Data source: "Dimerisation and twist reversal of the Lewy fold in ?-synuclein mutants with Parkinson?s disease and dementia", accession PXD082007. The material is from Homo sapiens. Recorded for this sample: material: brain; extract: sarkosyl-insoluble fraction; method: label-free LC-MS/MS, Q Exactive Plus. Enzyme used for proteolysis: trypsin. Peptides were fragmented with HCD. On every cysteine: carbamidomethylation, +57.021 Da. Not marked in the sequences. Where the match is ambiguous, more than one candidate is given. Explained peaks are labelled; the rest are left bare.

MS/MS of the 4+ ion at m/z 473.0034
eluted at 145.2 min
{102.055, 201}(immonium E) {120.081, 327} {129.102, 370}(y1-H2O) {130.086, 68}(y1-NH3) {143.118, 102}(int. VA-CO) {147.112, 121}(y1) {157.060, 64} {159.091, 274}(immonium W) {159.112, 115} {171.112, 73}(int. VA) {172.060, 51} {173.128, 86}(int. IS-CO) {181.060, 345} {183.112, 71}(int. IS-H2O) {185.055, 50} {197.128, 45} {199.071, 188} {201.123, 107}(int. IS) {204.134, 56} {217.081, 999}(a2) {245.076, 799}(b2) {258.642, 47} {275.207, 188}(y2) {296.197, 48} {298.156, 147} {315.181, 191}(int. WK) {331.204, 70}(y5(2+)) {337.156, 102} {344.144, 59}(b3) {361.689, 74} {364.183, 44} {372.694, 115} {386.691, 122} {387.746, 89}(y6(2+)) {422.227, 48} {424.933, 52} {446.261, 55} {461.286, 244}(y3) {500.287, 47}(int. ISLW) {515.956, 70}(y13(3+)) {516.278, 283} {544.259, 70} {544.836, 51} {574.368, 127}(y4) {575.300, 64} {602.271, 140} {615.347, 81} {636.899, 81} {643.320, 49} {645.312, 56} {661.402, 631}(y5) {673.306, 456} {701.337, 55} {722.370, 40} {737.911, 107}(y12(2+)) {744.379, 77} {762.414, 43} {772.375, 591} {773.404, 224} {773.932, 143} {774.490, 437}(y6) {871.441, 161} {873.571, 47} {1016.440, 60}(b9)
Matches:
* DEVAARMNEVISLWKK, 99%
Modified residues: none; Molecular formula: C83H137N23O25S; Calculated mass: 1887.9877 Da; Explained intensity: 54%; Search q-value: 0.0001; Organism: Homo sapiens; Observed mass: 1887.984 Da; Stretches of unproven order: D1-E2, A5-E9